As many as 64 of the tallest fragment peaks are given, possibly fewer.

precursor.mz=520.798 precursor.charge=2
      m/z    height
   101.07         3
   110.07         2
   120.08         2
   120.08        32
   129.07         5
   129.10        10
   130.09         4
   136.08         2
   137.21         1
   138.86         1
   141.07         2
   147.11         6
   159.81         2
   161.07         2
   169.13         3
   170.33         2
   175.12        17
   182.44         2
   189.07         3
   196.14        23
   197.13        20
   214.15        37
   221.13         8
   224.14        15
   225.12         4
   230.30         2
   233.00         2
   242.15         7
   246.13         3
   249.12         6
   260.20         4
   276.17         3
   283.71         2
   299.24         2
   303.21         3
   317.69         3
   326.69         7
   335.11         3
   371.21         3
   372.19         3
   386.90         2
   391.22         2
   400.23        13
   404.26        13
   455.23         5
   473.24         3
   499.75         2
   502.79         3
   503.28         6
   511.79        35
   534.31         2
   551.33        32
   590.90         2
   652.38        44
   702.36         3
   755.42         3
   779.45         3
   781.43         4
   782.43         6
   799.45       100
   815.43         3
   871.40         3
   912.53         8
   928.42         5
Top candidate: QIFTFTKR
Probability: 99%
Mods: none
Chemical formula: C49H77N13O12
Theoretical neutral mass: 1039.5815 Da
Share of listed intensity explained: 73%
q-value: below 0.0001
Residues the ladder does not order: none
Annotation: 101.07 = a1, 120.08 = imm. F, 175.12 = y1, 214.15 = a2, 221.13 = internal FT-CO, 224.14 = b2-H2O, 225.12 = b2-NH3, 242.15 = b2, 249.12 = internal FT, 276.17 = y4++, 303.21 = y2, 317.69 = y5-H2O++, 326.69 = y5++, 371.21 = b3-H2O, 372.19 = b3-NH3, 391.22 = y6-H2O++, 400.23 = y6++, 404.26 = y3, 473.24 = b4-NH3, 511.79 = parent-H2O++, 534.31 = y4-NH3, 551.33 = y4, 652.38 = y5, 781.43 = y6-H2O, 782.43 = y6-NH3, 799.45 = y6, 912.53 = y7

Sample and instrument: Sample from Flavobacterium johnsoniae UW101. Conditions of this sample: strain: UW101; extract: SDS-PAGE gel bands, trypsin digest. The digest was prepared with trypsin. What were the spectra measured on? Orbitrap Fusion Lumos.